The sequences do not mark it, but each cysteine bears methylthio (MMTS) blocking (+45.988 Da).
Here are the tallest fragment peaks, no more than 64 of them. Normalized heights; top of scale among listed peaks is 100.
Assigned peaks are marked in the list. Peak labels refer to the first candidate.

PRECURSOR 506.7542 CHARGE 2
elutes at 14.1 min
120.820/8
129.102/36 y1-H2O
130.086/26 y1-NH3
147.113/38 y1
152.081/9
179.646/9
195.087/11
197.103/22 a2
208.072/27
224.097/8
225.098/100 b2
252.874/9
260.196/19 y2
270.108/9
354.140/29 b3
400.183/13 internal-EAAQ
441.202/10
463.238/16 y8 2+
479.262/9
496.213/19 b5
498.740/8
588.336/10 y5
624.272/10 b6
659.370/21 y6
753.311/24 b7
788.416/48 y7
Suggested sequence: SHEAAQELK
Confidence: very strong
Precursor error: -4.6 ppm | Explained intensity: 79% | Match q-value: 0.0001 | Precursor neutral mass: 1011.494 Da | Order not fixed by the main ion series: none

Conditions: Taxon: Marchantia polymorpha. The proteins had been digested by trypsin. Acquired on Orbitrap Exploris 480 with HCD.